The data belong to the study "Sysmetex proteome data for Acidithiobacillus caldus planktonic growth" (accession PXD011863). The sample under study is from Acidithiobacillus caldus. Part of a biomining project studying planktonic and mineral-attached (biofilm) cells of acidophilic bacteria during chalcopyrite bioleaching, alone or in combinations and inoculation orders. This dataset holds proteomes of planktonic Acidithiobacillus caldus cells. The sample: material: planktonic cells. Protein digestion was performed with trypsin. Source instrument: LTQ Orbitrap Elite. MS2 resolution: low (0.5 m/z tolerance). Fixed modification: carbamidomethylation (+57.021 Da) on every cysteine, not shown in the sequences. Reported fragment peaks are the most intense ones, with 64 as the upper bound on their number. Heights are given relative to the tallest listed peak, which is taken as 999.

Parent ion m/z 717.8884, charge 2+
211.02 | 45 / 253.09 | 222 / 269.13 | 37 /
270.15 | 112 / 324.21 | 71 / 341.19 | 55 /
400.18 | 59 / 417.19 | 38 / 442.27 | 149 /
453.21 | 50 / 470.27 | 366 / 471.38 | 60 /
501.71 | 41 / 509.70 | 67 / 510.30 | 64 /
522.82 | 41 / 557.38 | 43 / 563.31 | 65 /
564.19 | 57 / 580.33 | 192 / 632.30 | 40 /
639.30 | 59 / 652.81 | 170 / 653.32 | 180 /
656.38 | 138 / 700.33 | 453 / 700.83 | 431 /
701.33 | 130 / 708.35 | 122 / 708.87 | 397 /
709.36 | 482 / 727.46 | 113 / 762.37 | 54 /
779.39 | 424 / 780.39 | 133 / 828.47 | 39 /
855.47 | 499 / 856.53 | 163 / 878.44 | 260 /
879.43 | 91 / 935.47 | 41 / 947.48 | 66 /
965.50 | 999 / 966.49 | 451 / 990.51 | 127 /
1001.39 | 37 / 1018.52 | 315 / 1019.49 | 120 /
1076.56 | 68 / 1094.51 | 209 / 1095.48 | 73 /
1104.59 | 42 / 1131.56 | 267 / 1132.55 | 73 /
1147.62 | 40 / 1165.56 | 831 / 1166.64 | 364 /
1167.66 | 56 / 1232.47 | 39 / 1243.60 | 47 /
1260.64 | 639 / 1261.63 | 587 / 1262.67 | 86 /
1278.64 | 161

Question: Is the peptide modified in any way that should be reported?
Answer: No modification to report.

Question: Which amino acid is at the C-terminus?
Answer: Arginine [R].

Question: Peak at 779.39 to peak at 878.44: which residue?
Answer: The interval measures 99.05 and matches valine (V), residue mass 99.07.

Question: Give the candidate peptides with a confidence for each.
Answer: LRAESVAQYLER - 99%

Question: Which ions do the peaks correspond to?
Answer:
253.09	b2-NH3
270.15	b2
324.21	b3-NH3
341.19	b3
400.18	y3-NH3
417.19	y3
442.27	a4
453.21	b4-NH3
470.27	b4
471.38	b4 13C
557.38	b5
563.31	y4-NH3
580.33	y4
639.30	b6-NH3
656.38	b6
708.35	y5
708.87	parent-H2O^2
727.46	b7
762.37	y6-NH3
779.39	y6
780.39	y6 13C
855.47	b8
856.53	b8 13C
878.44	y7
879.43	y7 13C
947.48	y8-H2O
965.50	y8
966.49	y8 13C
990.51	a9
1018.52	b9
1019.49	b9 13C
1076.56	y9-H2O
1094.51	y9
1095.48	y9 13C
1131.56	b10
1132.55	b10 13C
1147.62	y10-H2O
1165.56	y10
1166.64	y10 13C
1243.60	b11-NH3
1260.64	b11
1261.63	b11 13C

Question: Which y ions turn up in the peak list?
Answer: y3, y4, y5, y6, y7, y8, y9 and y10.

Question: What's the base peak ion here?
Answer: m/z 965.50 corresponds to y8, i.e. the last 8 residues (SVAQYLER), charge 1+.

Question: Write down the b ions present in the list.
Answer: b2, b3, b4, b5, b6, b7, b8, b9, b10 and b11.

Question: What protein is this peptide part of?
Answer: OmpA-like domain-containing protein (BAE27_10075, A0A1E7YLP5), residues 161 to 172; the same sequence is also encoded elsewhere (other genes: 1).